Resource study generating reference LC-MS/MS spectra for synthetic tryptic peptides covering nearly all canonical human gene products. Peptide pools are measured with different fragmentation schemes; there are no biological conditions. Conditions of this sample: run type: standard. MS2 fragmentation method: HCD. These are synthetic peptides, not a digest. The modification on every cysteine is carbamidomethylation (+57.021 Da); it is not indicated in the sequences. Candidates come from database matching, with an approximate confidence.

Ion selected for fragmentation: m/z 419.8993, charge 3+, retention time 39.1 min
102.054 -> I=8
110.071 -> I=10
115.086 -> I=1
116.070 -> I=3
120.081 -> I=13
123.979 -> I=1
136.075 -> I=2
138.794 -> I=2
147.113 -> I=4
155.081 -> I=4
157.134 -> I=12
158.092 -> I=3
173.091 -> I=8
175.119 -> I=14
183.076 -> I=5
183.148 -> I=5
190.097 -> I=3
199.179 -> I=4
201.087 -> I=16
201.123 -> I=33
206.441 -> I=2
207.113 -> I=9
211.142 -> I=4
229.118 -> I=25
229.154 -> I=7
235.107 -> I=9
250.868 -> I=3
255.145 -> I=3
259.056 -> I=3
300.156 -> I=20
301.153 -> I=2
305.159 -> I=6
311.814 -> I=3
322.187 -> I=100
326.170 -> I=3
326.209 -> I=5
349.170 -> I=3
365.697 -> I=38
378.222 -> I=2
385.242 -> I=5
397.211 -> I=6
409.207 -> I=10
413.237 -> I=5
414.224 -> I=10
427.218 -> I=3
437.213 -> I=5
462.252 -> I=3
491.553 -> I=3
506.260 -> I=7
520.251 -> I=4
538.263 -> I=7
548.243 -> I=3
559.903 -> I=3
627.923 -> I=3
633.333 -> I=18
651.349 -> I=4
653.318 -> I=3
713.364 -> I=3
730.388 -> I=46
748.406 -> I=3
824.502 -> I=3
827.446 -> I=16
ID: VEALPPLTDFR
Confidence: confident, 99%
Modifications: none
Chemical formula: C58H92N14O17
Theoretical neutral mass: 1256.6765 Da
Precursor mass error: -0.3 ppm
Share of listed intensity explained: 75%
Cleavages seen: 9 of 10
Stretches of unproven order: V1-E2
Peak identities: imm E = 102.05; imm F = 120.08; y1-NH3 = 158.09; int(EA-CO) = 173.09; y1 = 175.12; int(EA-H2O) = 183.08; int(LP-CO) = 183.15; int(EA) = 201.09; a2 = 201.12; int(LP) = 211.14; b2 = 229.12; b3 = 300.16; y2-NH3 = 305.16; y2 = 322.19; y6-H2O²⁺ = 365.70; a4 = 385.24; b4 = 413.24; p-NH3³⁺ = 414.22; int(PLTD) = 427.22; y3 = 437.21; y4-H2O = 520.25; y4 = 538.26; y5-H2O = 633.33; y5 = 651.35; y6-H2O = 730.39; y6 = 748.41; y7-H2O = 827.45